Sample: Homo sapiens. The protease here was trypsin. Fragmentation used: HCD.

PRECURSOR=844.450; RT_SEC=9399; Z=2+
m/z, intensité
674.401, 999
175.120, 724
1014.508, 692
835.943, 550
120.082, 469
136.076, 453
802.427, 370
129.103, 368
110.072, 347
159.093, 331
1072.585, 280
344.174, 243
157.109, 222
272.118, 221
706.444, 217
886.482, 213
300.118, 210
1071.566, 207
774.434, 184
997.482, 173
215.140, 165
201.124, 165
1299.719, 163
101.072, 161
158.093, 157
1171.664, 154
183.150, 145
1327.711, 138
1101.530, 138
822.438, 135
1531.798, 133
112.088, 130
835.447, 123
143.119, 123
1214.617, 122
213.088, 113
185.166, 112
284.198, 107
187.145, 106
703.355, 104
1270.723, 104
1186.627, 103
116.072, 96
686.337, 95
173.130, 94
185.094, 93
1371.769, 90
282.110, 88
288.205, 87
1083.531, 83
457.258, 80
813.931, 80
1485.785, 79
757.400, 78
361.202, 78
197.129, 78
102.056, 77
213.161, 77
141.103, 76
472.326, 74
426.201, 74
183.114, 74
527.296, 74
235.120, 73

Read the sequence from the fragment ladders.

The precursor m/z of 844.450 at charge 2+ translates to a neutral mass of 1686.885 Da.

y-ion series, C-terminus onward, starting at 19.018 (water plus a proton):
y1 175.120: +156.102 = R
y2 361.202: +186.082 = W
y(n) 674.401: +313.199 = an unread stretch
y(n) 886.482: +212.081 = a gap that could be D + P
y(n) 1072.585: +186.103 = a gap that could be S + V
y(n) 1270.723: +198.138 = perhaps V + V
y(n) 1371.769: +101.046 = T
y(n) 1531.798: +160.029 = C(+57.02)
From the end of the y ladder to the whole peptide (MH+): 156.09 = R

Beginning at a proton (1.007), read the b ions from the N-terminus:
b(n) 703.355: +702.348 = an unread stretch
b(n) 802.427: +99.072 = V
b(n) 1014.508: +212.081 = a gap that could be D + P
b(n) 1214.617: +200.109 = a gap that could be L/I + S, or T + V
b(n) 1327.711: +113.094 = L/I
MH+ less water exceeds the last b ion by 342.17, corresponding to a gap that could be R + W

b 703.355 plus y 1072.585 differs from the neutral mass plus two protons by 87.04 = S

Reading, N- to C-terminus: RC(+57.02)T{198.138}SV{212.081}{200.109}LWR (unresolved stretches are given as masses). Read L as L or I.

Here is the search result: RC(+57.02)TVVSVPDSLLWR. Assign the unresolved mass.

198.138: VV, 198.137 by calculation
212.081: PD, 212.080 by calculation
200.109: SL, 200.116 by calculation
Total: 1686.888 Da calculated, 1686.885 Da from the precursor.

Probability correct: 99%
Identified fragments:
- immonium R-NH3, 112.088
- y1-H2O, 157.109
- y1-NH3, 158.093
- immonium W, 159.093
- int. TV-CO, 173.130
- y1, 175.120
- int. TV-H2O, 183.114
- int. PD-CO, 185.094
- int. VP, 197.129
- int. TV, 201.124
- int. PD, 213.088
- int. PDS-H2O, 282.110
- int. PDS, 300.118
- y2-NH3, 344.174
- y2, 361.202
- y3-NH3, 457.258
- y5, 674.401
- b6-NH3, 686.337
- b6, 703.355
- b13++, 757.400
- a7, 774.434
- b7, 802.427
- precursor-H2O++, 835.447
- precursor-NH3++, 835.943
- y7, 886.482
- b9-NH3, 997.482
- b9, 1014.508
- y9, 1072.585
- b10-H2O, 1083.531
- a11, 1186.627
- b11, 1214.617
- y11, 1270.723
- a12, 1299.719
- b12, 1327.711
- y12, 1371.769
- y13, 1531.798